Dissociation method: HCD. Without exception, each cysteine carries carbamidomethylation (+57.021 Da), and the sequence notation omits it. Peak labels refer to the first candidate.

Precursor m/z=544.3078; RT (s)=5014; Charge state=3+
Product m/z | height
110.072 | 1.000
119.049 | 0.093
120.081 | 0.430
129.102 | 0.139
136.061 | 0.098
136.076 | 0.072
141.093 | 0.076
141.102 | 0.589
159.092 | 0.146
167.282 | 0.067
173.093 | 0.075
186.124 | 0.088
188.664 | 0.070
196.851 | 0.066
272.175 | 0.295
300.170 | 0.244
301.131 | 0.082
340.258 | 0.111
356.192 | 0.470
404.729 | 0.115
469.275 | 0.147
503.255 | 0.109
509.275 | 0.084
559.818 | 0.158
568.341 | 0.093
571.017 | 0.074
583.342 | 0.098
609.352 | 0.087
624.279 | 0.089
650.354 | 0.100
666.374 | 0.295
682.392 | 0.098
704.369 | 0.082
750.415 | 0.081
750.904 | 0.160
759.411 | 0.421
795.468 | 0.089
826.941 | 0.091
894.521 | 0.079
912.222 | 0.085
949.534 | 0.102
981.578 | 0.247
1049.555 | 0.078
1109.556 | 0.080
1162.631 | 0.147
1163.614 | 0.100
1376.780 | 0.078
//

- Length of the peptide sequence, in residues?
  14 residues.

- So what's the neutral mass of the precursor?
  With 1.00728 as the proton mass, (m/z − 1.00728) × 3 = 1629.902 Da.

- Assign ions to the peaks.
  y3 356.19, y4 469.28, y5 568.34, y6 682.39, y7 795.47, y9 981.58, y10(2+) 559.82, y11(2+) 609.35, y12(2+) 666.37, y13(2+) 759.41, b2 300.17, b8 949.53, b10 1162.63, b13(2+) 750.42, y13-NH3(2+) 750.90, a2 272.18, internal WN 301.13, Imm-H 110.07, Imm-W 159.09

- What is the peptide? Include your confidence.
  #1 IWNVHSVLNVLHSL [0.99]

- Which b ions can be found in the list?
  b2, b8, b10 and b13.

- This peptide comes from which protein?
  Eukaryotic translation initiation factor 3 subunit L (EIF3L, Q9Y262), residues 221 to 234.

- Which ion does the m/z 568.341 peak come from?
  m/z 568.341 is due to y5, that is, the last 5 residues (VLHSL), charge 1+.

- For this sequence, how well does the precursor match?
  +1.5 ppm, based on a calculated m/z of 544.3070.